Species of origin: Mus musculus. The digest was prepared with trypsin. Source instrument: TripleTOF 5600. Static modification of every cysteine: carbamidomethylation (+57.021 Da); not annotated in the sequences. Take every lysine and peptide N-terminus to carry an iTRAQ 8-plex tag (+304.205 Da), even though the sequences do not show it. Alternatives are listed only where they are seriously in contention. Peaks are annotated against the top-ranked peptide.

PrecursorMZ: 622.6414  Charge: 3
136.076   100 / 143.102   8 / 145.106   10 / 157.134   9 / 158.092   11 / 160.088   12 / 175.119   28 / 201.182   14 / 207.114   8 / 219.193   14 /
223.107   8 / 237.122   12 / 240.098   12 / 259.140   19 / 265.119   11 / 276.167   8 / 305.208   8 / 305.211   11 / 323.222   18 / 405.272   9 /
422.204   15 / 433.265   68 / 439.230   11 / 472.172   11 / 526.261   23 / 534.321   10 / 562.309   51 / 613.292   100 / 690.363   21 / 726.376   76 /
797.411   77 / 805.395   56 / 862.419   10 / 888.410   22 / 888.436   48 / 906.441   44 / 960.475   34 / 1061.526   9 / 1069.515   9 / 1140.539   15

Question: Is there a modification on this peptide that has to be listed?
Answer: None.

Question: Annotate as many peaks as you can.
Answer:
ion	m/z
imm. Y	136.076
y1-NH3	158.092
y1	175.119
int. TY-CO	237.122
y2-NH3	259.140
int. TY	265.119
y2	276.167
cleaved tag	305.211
a1	405.272
y3-NH3	422.204
b1	433.265
y3	439.230
y4	526.261
a2	534.321
b2	562.309
y5	613.292
b3	690.363
y6	726.376
y7	797.411
b4	805.395
b5-H2O	888.436
b5	906.441
y8	960.475
y9	1061.526
b6	1069.515
b7	1140.539

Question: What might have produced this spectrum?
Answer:
1. QEQDTYALSSYTR, firm, 99%

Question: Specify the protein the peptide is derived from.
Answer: Acetyl-CoA acetyltransferase, mitochondrial (Acat1, Q8QZT1), residues 206 to 218.